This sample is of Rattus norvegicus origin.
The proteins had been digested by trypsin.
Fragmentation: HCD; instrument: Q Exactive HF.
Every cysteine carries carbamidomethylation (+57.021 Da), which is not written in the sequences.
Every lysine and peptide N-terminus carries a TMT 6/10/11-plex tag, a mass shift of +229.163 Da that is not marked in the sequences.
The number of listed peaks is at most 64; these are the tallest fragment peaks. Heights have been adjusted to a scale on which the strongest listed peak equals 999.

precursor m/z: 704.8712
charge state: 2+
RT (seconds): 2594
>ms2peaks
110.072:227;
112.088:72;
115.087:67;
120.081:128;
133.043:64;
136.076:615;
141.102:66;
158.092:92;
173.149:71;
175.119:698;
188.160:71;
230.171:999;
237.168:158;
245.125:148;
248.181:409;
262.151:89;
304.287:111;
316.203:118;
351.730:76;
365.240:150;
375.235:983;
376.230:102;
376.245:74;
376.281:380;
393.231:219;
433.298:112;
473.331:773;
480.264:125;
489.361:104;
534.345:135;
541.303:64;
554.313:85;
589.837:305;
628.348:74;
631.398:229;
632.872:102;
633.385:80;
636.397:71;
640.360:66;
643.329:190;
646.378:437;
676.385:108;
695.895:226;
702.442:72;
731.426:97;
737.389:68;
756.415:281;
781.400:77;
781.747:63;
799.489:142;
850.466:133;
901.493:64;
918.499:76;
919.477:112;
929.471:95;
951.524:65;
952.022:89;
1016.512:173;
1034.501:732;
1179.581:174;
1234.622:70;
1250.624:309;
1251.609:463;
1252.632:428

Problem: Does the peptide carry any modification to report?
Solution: Nope.

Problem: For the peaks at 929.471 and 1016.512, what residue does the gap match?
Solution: That is a gap of 87.041, so it matches serine (S) (residue mass 87.032).

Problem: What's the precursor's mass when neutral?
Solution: 1407.728 Da, which is the difference m/z − 1.00728 multiplied by 2.

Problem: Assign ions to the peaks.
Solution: 175.119 (y1), 262.151 (y2), 375.235 (y3), 929.471 (y7), 1016.512 (y8), 393.231 (b1), 480.264 (b2), 643.329 (b3), 756.415 (b4), 919.477 (b5), 1034.501 (b6), 1234.622 (b8), 158.092 (y1-NH3), 245.125 (y2-NH3), 365.240 (a1), 112.088 (immonium R-NH3), 136.076 (immonium Y), 230.171 (whole tag)

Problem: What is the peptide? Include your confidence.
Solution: YSYLYDLSR (0.99)

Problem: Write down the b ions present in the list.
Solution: b1, b2, b3, b4, b5, b6 and b8.

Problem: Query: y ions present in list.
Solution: y1, y2, y3, y7 and y8.